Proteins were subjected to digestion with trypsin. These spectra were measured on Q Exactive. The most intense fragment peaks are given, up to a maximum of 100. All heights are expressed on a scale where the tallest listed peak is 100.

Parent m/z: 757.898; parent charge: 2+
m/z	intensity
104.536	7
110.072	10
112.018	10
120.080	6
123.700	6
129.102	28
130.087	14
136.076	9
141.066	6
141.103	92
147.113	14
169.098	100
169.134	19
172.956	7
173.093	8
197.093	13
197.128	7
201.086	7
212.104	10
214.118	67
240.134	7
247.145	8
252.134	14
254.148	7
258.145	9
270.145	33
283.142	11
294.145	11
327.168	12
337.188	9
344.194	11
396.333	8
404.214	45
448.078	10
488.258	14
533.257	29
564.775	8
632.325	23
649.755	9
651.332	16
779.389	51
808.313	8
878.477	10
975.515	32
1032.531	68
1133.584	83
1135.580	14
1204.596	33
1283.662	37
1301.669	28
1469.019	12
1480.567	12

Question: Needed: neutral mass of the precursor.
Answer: M = (m/z − 1.00728) × 2 = 1513.781 Da.

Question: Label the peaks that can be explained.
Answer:
169.098  int. PA
141.103  int. PA-CO
1133.584  y11
1032.531  y10
214.118  b2
779.389  y7
404.214  y4
1283.662  y13-H2O
270.145  int. PAT
975.515  y9
533.257  y5
1301.669  y13
129.102  y1-H2O
632.325  y6
169.134  int. PV-CO
651.332  y13^2+
130.087  y1-NH3
488.258  y9^2+
252.134  int. PAT-H2O
147.113  y1
197.093  b2-NH3
327.168  int. PATG
344.194  int. PVF
283.142  int. NPA
294.145  b3-NH3
212.104  int. NP
258.145  y2-H2O
247.145  int. VF
173.093  int. AT
197.128  int. PV
201.086  int. AE
254.148  int. GPV
120.080  imm(F)

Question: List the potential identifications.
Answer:
1) VNPATGPVFVEGAEK	secure, 99%

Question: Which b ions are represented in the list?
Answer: b2.

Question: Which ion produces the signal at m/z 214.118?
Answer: That's b2 at m/z 214.118, in other words the first 2 residues (VN), charge 1+.